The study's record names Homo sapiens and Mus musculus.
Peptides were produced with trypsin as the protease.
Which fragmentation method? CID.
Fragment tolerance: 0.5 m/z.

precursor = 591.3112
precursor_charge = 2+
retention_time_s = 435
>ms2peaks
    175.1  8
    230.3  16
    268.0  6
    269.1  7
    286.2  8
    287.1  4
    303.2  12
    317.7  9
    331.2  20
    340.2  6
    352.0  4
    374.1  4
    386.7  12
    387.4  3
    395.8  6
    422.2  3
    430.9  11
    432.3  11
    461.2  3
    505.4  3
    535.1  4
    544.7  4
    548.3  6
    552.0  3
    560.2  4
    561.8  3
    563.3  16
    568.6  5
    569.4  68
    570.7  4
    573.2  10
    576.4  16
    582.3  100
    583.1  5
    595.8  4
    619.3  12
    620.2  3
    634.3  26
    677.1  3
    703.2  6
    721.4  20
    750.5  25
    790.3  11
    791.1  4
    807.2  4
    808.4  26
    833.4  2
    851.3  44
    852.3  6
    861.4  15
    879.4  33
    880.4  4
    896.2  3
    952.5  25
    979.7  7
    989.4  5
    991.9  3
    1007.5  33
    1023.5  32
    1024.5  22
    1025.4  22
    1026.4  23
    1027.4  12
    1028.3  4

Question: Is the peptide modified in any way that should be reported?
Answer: Yes, this peptide carries a TMT 6/10/11-plex tag on the N-terminus.

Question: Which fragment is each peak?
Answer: [(175.1, "y1"), (374.1, "y3"), (461.2, "y4"), (548.3, "y5"), (619.3, "y6"), (750.5, "y7"), (851.3, "y8"), (331.2, "b1"), (432.3, "b2"), (563.3, "b3"), (634.3, "b4"), (721.4, "b5"), (808.4, "b6"), (879.4, "b7"), (1007.5, "b8"), (286.2, "y2-NH3"), (833.4, "y8-H2O"), (861.4, "b7-H2O"), (303.2, "y2 or a1"), (582.3, "precursor-H2O(2+)"), (620.2, "y6 isotope"), (852.3, "y8 isotope"), (880.4, "b7 isotope")]

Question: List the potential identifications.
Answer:
* (+229.16)-TTMASSAQR, probability 99%